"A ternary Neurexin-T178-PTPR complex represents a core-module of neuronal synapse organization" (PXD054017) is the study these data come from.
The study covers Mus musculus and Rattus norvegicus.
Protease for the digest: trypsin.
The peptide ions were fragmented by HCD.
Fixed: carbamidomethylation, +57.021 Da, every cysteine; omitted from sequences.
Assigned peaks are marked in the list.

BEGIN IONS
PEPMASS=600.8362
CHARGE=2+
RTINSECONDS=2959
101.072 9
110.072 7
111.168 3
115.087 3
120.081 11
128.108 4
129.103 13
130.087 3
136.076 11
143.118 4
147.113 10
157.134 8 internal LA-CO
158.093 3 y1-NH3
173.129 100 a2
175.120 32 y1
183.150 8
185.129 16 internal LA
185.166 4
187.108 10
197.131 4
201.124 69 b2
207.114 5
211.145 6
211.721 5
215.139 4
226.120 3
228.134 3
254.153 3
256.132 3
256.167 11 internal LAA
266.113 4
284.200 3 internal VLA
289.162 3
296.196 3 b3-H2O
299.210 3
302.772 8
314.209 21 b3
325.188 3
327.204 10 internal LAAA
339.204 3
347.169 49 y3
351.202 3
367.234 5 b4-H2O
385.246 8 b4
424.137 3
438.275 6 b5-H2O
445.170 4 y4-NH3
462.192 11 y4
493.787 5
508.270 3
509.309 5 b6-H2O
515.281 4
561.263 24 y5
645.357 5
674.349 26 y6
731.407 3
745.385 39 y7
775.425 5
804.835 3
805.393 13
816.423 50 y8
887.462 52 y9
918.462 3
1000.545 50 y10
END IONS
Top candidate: TVLAAAIVDGDR
ID confidence: 99%
Lower-ranked matches: none in contention
Mods: none | Formula: C51H89N15O18 | Taxon: Rattus norvegicus | Observed mass: 1199.658 Da | Order not fixed by the main ion series: T1-V2, G10-D11